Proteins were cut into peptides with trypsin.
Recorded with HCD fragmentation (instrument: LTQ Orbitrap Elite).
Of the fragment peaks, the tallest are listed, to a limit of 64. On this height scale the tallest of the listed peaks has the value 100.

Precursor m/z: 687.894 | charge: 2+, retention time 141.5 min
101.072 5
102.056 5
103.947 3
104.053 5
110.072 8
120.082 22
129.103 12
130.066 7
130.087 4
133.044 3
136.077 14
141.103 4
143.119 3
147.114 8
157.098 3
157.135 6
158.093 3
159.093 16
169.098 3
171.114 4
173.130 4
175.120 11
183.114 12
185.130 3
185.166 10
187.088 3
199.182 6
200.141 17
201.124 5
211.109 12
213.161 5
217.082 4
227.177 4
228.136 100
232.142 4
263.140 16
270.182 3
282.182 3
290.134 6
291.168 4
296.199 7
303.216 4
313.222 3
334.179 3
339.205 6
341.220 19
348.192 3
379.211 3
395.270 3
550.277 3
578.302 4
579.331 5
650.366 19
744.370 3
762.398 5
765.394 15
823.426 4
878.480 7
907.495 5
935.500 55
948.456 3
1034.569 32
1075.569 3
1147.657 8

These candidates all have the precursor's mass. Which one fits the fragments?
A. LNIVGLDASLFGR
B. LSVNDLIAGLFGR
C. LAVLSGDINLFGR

(A)

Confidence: very high, 99%
Peak labels:
b_2 228.136
y_9 935.500
y_10 1034.569
imm F 120.082
y_6 650.366
b_3 341.220
a_2 200.141
y_7 765.394
VG-CO internal 129.103
SL-H2O internal 183.114
b_2-NH3 211.109
y_1 175.120
IV-CO internal 185.166
y_11 1147.657
y_8 878.480
SL internal 201.124
y_5 579.331
IV internal 213.161
GL internal 171.114
y_2 232.142
SL-CO internal 173.130
y_3 379.211
IVG internal 270.182
GL-CO internal 143.119
SLF internal 348.192
VG internal 157.098
y_1-NH3 158.093
a_3 313.222